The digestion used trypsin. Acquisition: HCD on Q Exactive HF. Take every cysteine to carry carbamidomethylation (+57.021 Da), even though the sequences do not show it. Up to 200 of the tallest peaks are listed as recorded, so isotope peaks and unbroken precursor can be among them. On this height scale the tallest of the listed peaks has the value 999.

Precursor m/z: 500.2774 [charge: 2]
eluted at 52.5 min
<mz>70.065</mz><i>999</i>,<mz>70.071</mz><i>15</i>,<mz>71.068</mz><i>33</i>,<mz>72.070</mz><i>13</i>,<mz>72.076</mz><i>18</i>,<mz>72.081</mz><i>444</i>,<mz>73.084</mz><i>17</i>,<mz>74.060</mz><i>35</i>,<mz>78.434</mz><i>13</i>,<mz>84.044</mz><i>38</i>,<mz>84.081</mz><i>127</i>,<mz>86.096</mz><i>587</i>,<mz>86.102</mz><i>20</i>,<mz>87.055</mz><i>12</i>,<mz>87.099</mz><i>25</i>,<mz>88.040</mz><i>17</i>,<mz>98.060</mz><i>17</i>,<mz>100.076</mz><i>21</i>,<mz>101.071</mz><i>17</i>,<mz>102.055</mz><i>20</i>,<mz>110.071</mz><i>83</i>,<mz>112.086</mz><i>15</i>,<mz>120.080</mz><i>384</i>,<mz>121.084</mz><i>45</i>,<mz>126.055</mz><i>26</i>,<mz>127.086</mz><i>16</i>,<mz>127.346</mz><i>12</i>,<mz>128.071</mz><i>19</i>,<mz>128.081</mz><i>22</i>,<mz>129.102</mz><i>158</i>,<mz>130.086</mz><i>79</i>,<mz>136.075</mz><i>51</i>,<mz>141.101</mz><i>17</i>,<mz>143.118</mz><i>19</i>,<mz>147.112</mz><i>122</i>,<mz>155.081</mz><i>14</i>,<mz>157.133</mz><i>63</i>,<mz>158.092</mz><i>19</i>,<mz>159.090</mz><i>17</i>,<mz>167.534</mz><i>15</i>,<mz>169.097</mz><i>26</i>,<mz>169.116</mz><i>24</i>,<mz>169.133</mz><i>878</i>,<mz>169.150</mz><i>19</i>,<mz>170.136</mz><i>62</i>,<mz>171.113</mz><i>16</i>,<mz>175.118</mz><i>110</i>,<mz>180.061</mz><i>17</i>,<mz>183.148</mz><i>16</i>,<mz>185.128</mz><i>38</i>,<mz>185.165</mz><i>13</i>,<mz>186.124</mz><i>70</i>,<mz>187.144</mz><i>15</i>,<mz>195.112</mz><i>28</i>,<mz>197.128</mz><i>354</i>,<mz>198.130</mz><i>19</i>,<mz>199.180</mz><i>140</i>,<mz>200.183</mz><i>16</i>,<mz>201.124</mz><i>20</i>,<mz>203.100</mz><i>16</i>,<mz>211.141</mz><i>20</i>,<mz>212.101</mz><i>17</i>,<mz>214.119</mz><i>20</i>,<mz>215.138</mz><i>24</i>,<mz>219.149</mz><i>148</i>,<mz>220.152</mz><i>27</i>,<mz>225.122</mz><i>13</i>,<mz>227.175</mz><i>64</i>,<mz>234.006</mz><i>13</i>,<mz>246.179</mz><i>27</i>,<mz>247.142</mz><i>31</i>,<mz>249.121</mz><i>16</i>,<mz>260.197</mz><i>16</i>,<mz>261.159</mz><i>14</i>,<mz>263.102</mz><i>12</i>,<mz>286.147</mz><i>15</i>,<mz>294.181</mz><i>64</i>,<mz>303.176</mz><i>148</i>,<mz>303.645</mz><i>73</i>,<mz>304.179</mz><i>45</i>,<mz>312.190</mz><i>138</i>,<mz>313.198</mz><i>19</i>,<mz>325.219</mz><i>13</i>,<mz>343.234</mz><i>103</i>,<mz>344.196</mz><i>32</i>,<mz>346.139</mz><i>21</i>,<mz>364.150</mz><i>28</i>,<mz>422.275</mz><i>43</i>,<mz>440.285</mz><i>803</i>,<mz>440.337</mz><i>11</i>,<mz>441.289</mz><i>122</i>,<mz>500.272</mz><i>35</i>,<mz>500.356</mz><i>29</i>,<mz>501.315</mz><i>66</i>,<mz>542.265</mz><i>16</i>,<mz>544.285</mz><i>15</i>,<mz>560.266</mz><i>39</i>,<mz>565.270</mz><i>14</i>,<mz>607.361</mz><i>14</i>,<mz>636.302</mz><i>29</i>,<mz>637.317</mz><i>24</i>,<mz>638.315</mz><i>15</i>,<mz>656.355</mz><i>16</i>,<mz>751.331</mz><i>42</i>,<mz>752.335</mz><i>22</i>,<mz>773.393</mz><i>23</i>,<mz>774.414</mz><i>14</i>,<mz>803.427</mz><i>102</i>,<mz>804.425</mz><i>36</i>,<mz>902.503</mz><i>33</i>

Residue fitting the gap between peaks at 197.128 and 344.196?
A residue mass of 147.068, that of phenylalanine (F), matches the observed gap of 147.068.

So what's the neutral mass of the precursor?
M = (m/z − 1.00728) × 2 = 998.540 Da.

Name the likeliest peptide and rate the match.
{"PVFTDPPVK": "high"}

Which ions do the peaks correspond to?
Imm-P	70.065
Imm-P 13C	71.068
Imm-V	72.081
Imm-V 13C	73.084
Imm-T	74.060
Imm-K-NH3	84.081
Imm-D	88.040
Imm-F	120.080
Imm-F 13C	121.084
y1-H2O	129.102
y1-NH3	130.086
y1	147.112
a2	169.133
a2 13C	170.136
internal PP	195.112
b2	197.128
b2 13C	198.130
internal VF-CO	219.149
internal VF-CO 13C	220.152
y2	246.179
internal VF	247.142
internal FT	249.121
internal PPV	294.181
y3	343.234
b3	344.196
internal FTD-H2O	346.139
internal FTD	364.150
y4-H2O	422.275
y4	440.285
y4 13C	441.289
b5-H2O	542.265
b5	560.266
y6	656.355
y7	803.427
y7 13C	804.425
y8	902.503

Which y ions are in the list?
y1, y2, y3, y4, y6, y7 and y8.